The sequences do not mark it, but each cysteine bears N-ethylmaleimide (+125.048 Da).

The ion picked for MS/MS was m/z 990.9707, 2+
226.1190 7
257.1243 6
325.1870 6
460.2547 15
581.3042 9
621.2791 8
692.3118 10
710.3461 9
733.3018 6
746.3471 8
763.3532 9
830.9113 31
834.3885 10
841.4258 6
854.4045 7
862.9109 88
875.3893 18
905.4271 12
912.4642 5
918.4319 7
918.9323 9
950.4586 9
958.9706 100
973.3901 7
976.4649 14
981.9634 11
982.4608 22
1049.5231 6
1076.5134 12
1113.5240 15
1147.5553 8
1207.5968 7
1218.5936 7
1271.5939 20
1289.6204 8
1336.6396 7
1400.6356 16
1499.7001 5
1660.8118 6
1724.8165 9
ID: GAQPQVQ(deam)GTHAAAAAANNM(ox)R - 99%
PTMs: deamidation on Q7 and oxidation on M19; Molecular formula: C79H129N29O29S; Monoisotopic mass: 1979.9232 Da; Share of listed intensity explained: 89%; Organism: Drosophila melanogaster
Annotation: 226.1190 [internal QP]; 257.1243 [b3]; 325.1870 [internal PQV]; 581.3042 [b6]; 621.2791 [y5]; 692.3118 [y6]; 710.3461 [b7]; 763.3532 [y7]; 830.9113 [y17-CH4SO^2+]; 834.3885 [y8]; 841.4258 [y9-CH4SO]; 854.4045 [y17-NH3^2+]; 862.9109 [y17^2+]; 905.4271 [y9]; 912.4642 [y10-CH4SO]; 918.4319 [y18-NH3^2+]; 918.9323 [y18-NH3^2+ isotope]; 958.9706 [p-CH4SO^2+]; 976.4649 [y10]; 981.9634 [p-H2O^2+]; 982.4608 [p-NH3^2+]; 1049.5231 [y11-CH4SO]; 1076.5134 [b11]; 1113.5240 [y11]; 1147.5553 [b12]; 1207.5968 [y13-CH4SO]; 1218.5936 [b13]; 1271.5939 [y13]; 1289.6204 [b14]; 1336.6396 [y14-CH4SO]; 1400.6356 [y14]; 1499.7001 [y15]; 1660.8118 [y17-CH4SO]; 1724.8165 [y17]

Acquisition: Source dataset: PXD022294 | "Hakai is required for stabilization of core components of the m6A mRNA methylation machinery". Biological source: Drosophila melanogaster. Conditions of this sample: strain: S2R+; material: cells; silac mix: Hakai knockdown (heavy) vs lacZ control knockdown (light), forward. The sample was digested using trypsin. Setup: Q Exactive Plus, HCD.